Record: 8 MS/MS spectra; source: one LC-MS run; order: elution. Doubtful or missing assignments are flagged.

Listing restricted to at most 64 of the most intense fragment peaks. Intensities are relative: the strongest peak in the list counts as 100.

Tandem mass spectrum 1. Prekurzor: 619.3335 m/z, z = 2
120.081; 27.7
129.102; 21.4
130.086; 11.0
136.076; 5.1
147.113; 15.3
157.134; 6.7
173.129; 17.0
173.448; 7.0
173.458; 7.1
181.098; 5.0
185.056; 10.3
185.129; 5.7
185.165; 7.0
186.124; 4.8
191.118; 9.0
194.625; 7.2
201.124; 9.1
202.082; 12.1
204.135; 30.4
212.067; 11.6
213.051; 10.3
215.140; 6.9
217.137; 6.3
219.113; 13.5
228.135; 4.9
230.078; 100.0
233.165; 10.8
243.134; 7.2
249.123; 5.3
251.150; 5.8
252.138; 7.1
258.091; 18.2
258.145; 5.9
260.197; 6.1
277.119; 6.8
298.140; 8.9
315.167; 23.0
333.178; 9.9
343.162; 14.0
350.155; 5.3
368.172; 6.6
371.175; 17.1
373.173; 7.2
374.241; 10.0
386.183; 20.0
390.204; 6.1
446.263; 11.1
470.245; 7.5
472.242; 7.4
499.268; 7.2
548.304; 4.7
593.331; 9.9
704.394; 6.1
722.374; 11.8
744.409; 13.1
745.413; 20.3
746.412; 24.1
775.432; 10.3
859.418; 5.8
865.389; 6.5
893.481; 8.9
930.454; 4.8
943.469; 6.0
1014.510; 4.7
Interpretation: AFMLAGVSSGIGK
Reliability: 99%
Other contenders: nothing close
Error: -1.0 ppm
Neutral mass: 1236.652 Da
Residues the ladder does not order: A1-F2, G6-V7, G10-I11
Identified fragments: 147.113 [y1], 204.135 [y2], 374.241 [y4], 548.304 [y6], 704.394 [y8], 775.432 [y9], 219.113 [b2], 350.155 [b3], 129.102 [y1-H2O], 130.086 [y1-NH3], 186.124 [y2-H2O], 191.118 [a2], 120.081 [imm. F]

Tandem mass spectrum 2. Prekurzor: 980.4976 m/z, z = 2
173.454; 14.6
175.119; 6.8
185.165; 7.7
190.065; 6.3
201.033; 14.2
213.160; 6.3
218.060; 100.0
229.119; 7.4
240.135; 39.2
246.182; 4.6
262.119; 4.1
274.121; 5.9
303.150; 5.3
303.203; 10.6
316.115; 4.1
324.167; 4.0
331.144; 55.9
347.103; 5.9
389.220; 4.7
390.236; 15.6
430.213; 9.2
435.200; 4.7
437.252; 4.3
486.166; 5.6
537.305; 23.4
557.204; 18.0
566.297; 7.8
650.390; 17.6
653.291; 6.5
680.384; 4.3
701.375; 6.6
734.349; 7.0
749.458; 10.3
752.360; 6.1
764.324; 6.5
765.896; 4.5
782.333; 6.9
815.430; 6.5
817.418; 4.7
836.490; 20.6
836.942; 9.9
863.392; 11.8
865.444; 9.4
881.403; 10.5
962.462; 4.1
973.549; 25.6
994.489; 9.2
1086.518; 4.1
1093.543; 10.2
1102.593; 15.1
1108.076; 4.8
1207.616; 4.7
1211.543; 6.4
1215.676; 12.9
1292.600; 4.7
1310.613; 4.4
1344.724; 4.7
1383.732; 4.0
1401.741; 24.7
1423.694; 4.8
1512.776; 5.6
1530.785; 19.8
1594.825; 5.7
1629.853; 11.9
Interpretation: GC[+57.0215]IVEGEIEHSVIFSGVK
Reliability: 99%
Other contenders: nothing close
Error: +1.8 ppm
Neutral mass: 1958.981 Da
Residues the ladder does not order: G1-C2, V17-K18
Identified fragments: 246.182 [y2], 303.203 [y3], 390.236 [y4], 537.305 [y5], 650.390 [y6], 749.458 [y7], 836.490 [y8], 973.549 [y9], 1102.593 [y10], 1215.676 [y11], 1344.724 [y12], 1401.741 [y13], 701.375 [y13++], 1530.785 [y14], 765.896 [y14++], 1629.853 [y15], 815.430 [y15++], 218.060 [b2], 331.144 [b3], 430.213 [b4], 1211.543 [b11], 1310.613 [b12], 1423.694 [b13], 1383.732 [y13-H2O], 1512.776 [y14-H2O], 1292.600 [b12-H2O], 190.065 [a2], 303.150 [a3], 185.165 [int. IV-CO], 213.160 [int. IV], 229.119 [int. VE], 274.121 [int. C[+57.0215]I], 316.115 [int. EGE], 324.167 [int. HSV], 437.252 [int. HSVI]

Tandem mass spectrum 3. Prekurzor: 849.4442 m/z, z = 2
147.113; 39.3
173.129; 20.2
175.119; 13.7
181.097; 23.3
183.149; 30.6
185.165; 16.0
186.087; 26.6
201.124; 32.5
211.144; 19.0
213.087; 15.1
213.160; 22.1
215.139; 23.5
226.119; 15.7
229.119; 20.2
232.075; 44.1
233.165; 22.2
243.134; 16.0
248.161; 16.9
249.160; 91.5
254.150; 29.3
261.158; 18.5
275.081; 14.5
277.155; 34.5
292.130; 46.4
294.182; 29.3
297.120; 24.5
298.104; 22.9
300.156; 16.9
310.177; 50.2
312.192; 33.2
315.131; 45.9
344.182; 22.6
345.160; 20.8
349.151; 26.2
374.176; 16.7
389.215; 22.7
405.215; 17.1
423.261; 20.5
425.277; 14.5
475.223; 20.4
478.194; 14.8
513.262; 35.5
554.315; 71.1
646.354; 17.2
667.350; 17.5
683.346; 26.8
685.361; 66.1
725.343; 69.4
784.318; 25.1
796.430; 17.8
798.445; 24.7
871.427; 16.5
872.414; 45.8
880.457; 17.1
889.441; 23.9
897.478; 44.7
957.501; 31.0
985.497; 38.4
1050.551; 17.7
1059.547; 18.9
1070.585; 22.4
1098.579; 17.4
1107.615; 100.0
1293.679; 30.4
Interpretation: IYQGEPITLEMIYK
Reliability: 99%
Other contenders: nothing close
Error: -0.4 ppm
Neutral mass: 1696.874 Da
Residues the ladder does not order: I1-Y2, G4-E5, P6-I7, E10-M11
Identified fragments: 147.113 [y1], 310.177 [y2], 423.261 [y3], 683.346 [y5], 796.430 [y6], 897.478 [y7], 1107.615 [y9], 554.315 [y9++], 1293.679 [y11], 277.155 [b2], 405.215 [b3], 880.457 [y7-NH3], 249.160 [a2], 294.182 [int. PIT-H2O], 297.120 [int. QGE-H2O], 312.192 [int. PIT], 315.131 [int. QGE], 344.182 [int. TLE], 349.151 [int. YQG], 374.176 [int. LEM], 425.277 [int. PITL], 475.223 [int. TLEM], 478.194 [int. YQGE], 685.361 [int. PITLEM]

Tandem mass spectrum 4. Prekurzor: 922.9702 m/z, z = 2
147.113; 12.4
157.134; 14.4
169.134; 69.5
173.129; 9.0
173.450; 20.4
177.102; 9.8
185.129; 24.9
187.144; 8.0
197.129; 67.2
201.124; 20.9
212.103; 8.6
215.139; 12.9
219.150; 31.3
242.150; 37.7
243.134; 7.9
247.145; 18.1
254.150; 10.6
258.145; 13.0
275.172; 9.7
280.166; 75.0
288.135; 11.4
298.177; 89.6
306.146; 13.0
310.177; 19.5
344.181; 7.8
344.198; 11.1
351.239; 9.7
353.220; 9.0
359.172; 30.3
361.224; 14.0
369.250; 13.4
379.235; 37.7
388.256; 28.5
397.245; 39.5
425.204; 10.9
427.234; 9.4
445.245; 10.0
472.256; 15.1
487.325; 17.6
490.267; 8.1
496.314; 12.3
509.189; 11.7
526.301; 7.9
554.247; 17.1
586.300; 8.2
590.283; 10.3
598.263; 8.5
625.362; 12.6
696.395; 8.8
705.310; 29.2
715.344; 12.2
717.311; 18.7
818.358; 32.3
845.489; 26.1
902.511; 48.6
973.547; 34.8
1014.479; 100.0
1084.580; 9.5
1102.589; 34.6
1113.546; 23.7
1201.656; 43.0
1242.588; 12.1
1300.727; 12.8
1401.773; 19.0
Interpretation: IAGFTLEVPVTYEDYK
Reliability: 99%
Other contenders: nothing close
Error: +0.8 ppm
Neutral mass: 1843.926 Da
Residues the ladder does not order: I1-A2, F4-T5, P9-V10
Identified fragments: 147.113 [y1], 310.177 [y2], 425.204 [y3], 554.247 [y4], 717.311 [y5], 818.358 [y6], 1014.479 [y8], 1113.546 [y9], 1242.588 [y10], 185.129 [b2], 242.150 [b3], 490.267 [b5], 472.256 [b5-H2O], 157.134 [a2], 280.166 [int. PVT-H2O], 288.135 [int. GFT-H2O], 298.177 [int. PVT], 306.146 [int. GFT], 344.181 [int. TLE], 397.245 [int. VPVT], 509.189 [int. TYED], 590.283 [int. PVTYE], 705.310 [int. PVTYED]

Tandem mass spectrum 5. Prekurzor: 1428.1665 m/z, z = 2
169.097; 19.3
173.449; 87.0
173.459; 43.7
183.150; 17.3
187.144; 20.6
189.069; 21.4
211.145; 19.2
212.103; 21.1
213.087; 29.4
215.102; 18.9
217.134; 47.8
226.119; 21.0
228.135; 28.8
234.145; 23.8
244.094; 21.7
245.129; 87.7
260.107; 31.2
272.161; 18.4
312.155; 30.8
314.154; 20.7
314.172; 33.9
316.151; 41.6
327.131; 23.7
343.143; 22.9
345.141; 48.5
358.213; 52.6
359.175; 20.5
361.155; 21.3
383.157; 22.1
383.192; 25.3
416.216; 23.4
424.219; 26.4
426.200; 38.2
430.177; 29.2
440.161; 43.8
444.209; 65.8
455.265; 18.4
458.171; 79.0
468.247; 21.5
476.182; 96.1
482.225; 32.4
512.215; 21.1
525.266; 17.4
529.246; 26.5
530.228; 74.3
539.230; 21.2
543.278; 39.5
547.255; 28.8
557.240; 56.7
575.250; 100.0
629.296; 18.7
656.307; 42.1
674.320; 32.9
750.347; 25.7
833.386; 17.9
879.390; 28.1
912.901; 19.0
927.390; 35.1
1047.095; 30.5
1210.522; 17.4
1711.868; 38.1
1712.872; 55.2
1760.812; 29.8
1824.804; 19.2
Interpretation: MGATDVVPFLPIQEM[+15.9949]TTEEC[+57.0215]NEISK
Reliability: 90%
Other contenders: nothing close
Error: +3.8 ppm
Neutral mass: 2854.318 Da
Residues the ladder does not order: M1-G2, P8-L10, P11-M15, T16-E18, C20-I23, S24-K25
Identified fragments: 234.145 [y2], 750.347 [y6], 879.390 [y7], 1210.522 [y10], 1824.804 [y15], 912.901 [y15++], 189.069 [b2], 260.107 [b3], 361.155 [b4], 476.182 [b5], 575.250 [b6], 674.320 [b7], 1760.812 [y15-CH4SO], 343.143 [b4-H2O], 458.171 [b5-H2O], 557.240 [b6-H2O], 656.307 [b7-H2O], 547.255 [a6], 314.172 [int. DVV], 316.151 [int. TDV], 345.141 [int. GATD], 358.213 [int. PFL], 444.209 [int. NEIS], 455.265 [int. PFLP], 468.247 [int. PIQE]

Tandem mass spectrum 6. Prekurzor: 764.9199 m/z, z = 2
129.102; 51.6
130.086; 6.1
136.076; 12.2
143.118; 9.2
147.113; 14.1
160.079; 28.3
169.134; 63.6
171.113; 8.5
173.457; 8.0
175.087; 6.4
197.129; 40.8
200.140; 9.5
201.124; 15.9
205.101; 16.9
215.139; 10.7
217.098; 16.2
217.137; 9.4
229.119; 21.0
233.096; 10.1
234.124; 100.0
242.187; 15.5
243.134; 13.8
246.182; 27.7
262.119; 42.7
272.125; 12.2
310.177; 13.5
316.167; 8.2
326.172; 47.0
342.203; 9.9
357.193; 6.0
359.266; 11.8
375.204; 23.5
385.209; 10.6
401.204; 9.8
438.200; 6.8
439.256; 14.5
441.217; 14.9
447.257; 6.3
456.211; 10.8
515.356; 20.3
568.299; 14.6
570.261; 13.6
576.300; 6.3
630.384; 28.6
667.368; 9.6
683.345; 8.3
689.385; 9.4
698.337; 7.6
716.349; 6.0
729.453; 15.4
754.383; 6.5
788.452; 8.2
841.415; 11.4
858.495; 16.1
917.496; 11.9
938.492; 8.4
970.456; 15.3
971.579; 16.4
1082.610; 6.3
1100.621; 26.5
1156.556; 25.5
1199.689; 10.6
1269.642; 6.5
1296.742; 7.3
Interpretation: MTPVEIEVDGVLKV
Reliability: 99%
Other contenders: nothing close
Error: +2.2 ppm
Neutral mass: 1527.825 Da
Residues the ladder does not order: M1-T2, G10-V11, K13-V14
Identified fragments: 246.182 [y2], 359.266 [y3], 515.356 [y5], 630.384 [y6], 729.453 [y7], 858.495 [y8], 971.579 [y9], 1100.621 [y10], 1199.689 [y11], 1296.742 [y12], 233.096 [b2], 1082.610 [y10-H2O], 205.101 [a2]
Likely interfering peptide: NFISVESALEMYK/2 at m/z 765.88, with 147.113 [y1], 262.119 [b2], 310.177 [y2], 375.204 [b3], 441.217 [y3], 570.261 [y4], 683.345 [y5], 754.383 [y6], 841.415 [y7], 970.456 [y8], 1156.556 [y10], 1269.642 [y11]

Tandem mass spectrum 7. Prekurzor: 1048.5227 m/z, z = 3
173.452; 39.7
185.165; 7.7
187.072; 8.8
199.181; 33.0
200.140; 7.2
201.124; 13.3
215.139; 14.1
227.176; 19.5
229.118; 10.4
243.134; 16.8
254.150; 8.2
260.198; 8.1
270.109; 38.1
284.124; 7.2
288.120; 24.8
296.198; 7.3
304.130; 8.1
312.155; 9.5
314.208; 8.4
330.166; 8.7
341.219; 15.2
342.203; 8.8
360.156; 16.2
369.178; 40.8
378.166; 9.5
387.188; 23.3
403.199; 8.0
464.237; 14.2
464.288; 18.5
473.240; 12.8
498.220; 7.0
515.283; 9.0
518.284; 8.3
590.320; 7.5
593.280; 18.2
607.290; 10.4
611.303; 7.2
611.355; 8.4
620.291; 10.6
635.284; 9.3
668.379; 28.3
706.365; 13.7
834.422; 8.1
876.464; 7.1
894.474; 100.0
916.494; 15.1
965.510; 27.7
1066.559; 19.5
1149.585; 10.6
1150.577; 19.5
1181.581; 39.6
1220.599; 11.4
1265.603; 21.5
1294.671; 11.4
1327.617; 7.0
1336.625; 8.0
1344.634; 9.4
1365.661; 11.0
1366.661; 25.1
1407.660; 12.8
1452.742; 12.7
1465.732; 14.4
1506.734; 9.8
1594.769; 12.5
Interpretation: IISNSLEENNTELAYGTLDTAPEGFGFLK
Reliability: 50%
Other contenders: LISNSLEENNTELAYGTLDTAPEGFGFLK, 50%
Mass alone cannot separate the I and L versions.
Neutral mass: 3142.546 Da
Identified fragments for the leading candidate: 260.198 [y2], 464.288 [y4], 611.355 [y5], 668.379 [y6], 894.474 [y8], 965.510 [y9], 1066.559 [y10], 1181.581 [y11], 1294.671 [y12], 1452.742 [y14], 227.176 [b2], 314.208 [b3], 515.283 [b5], 1344.634 [b12], 876.464 [y8-H2O], 1506.734 [y28-H2O++], 296.198 [b3-H2O], 199.181 [a2], 284.124 [int. PEG], 312.155 [int. SLE-H2O], 330.166 [int. SLE], 635.284 [int. PEGFGF]
Likely interfering peptide: DATVLEVTDGC[+57.0215]LLIETSEK/2 at m/z 1047.02, with 187.072 [b2], 288.120 [b3], 387.188 [b4], 464.237 [y4], 593.280 [y5], 706.365 [y6], 1149.585 [y10], 1365.661 [y12]

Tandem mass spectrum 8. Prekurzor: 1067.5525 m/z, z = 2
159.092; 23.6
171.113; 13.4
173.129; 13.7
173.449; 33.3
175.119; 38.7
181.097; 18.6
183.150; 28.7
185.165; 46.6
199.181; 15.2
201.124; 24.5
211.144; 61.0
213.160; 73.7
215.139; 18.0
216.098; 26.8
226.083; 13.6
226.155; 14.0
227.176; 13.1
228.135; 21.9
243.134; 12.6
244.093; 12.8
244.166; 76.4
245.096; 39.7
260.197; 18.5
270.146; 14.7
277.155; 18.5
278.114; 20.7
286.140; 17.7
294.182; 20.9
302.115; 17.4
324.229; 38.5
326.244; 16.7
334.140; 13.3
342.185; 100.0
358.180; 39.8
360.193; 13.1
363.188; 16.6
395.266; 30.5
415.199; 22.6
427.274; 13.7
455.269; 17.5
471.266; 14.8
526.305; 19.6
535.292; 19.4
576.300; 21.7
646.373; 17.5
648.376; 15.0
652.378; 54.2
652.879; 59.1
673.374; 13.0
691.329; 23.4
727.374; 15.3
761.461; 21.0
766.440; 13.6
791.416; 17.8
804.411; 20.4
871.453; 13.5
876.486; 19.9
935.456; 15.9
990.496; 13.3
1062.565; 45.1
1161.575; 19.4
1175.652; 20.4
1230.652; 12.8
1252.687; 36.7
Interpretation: MPLIAFNINLATTDM[+15.9949]DIPK
Reliability: 85%
Other contenders: nothing close
Error: +2.6 ppm
Neutral mass: 2133.090 Da
Residues the ladder does not order: M1-L3, N7-I17, P18-K19
Identified fragments: 244.166 [y2], 342.185 [b3], 455.269 [b4], 526.305 [b5], 673.374 [b6], 226.155 [y2-H2O], 427.274 [a4]

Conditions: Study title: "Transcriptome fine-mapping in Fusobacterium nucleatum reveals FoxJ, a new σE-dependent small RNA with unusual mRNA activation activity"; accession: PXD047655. Species sampled: Fusobacterium nucleatum subsp. nucleatum ATCC 23726. The sample: strain: ATCC 23726; material: cells; genome: NZ_CP028109.1. The digesting enzyme was trypsin. Measured on Orbitrap Fusion (HCD).